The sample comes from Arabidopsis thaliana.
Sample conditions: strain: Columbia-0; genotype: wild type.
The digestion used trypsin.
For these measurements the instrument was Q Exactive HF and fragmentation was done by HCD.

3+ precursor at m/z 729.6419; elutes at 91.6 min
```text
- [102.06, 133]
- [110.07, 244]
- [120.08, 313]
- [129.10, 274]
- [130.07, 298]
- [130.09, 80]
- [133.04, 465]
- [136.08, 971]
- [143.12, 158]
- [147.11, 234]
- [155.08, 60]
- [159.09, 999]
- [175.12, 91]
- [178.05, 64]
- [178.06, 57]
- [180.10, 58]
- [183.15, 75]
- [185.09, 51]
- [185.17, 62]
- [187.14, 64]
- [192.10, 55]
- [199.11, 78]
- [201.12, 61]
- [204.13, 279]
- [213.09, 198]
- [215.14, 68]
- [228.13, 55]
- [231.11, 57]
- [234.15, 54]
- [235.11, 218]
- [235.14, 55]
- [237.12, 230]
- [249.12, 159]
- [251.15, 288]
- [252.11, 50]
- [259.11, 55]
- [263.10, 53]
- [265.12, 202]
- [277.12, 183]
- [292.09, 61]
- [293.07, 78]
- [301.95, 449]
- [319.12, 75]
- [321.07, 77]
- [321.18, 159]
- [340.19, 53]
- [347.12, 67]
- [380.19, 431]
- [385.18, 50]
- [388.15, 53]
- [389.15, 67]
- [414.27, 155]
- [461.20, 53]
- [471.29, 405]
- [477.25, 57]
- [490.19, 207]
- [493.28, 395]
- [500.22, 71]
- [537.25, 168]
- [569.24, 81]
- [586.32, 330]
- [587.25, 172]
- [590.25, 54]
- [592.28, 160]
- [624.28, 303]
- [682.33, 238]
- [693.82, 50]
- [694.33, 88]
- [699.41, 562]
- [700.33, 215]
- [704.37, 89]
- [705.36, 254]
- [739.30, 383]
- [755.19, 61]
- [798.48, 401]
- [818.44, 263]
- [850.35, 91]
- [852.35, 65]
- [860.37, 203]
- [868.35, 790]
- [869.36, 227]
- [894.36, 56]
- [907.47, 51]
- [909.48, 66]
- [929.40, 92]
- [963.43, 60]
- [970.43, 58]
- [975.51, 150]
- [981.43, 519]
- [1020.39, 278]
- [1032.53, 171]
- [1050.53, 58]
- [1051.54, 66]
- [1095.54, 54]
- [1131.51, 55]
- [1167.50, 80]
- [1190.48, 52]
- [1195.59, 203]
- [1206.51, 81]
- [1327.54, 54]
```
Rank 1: HNTFSIC(cam)C(cam)WLEDSSESSK
P(correct): 99%
Modified residues: carbamidomethylation on C7 and carbamidomethylation on C8 | Monoisotopic mass: 2185.9045 Da | Precursor error: -0.3 ppm | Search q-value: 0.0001
What each peak is:
- 147.11: y1
- 234.15: y2
- 321.18: y3
- 537.25: y5
- 624.28: y6
- 739.30: y7
- 868.35: y8
- 981.43: y9
- 1167.50: y10
- 1327.54: y11
- 252.11: b2
- 500.22: b4
- 587.25: b5
- 700.33: b6
- 860.37: b7
- 1020.39: b8
- 129.10: y1-H2O
- 130.09: y1-NH3
- 850.35: y8-H2O
- 963.43: y9-H2O
- 569.24: b5-H2O
- 682.33: b6-H2O
- 102.06: imm E
- 110.07: imm H
- 120.08: imm F
- 133.04: imm C(cam)
- 159.09: imm W